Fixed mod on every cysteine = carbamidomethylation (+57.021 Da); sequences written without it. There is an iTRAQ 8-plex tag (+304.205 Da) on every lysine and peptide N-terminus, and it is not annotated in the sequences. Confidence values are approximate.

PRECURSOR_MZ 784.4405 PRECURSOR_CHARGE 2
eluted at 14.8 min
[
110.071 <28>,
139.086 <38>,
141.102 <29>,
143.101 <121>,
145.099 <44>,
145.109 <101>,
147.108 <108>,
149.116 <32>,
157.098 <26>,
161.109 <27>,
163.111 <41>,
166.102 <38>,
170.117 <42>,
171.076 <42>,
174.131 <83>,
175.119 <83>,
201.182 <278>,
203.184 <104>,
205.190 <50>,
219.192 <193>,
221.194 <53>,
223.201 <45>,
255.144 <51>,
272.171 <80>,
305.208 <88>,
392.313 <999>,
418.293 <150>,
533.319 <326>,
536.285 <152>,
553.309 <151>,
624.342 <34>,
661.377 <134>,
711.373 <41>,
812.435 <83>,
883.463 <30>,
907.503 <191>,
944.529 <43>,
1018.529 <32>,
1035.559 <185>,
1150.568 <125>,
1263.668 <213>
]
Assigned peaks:
| m/z | ion |
|---|---|
| 175.12 | y(1)+ +R |
| 272.17 | y(2)+ +P |
| 553.31 | y(5)+ +PPS |
| 624.34 | y(6)+ +A |
| 711.37 | y(7)+ +S |
| 907.50 | y(9)+ +PV |
| 1035.56 | y(10)+ +Q |
| 1150.57 | y(11)+ +D |
| 418.29 | b(1)+ +L |
| 533.32 | b(2)+ +D |
| 661.38 | b(3)+ +Q |
| 944.53 | b(6)+ +PVS |
| 255.14 | y(2)-NH3+ |
| 536.29 | y(5)-NH3+ |
| 1018.53 | y(10)-NH3+ |
| 305.21 | tag ion |
Peptide matches:
* LDQPVSAPPSPR, 0.99
Modified residues: only the fixed ones | Formula: C62[13C]7H114N19[15N]O21 | Monoisotopic mass: 1566.8673 Da | Error: -0.5 ppm | Neutral mass: 1566.866 Da

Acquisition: The peptides come from proteins digested with trypsin. Acquisition instrument: Q Exactive.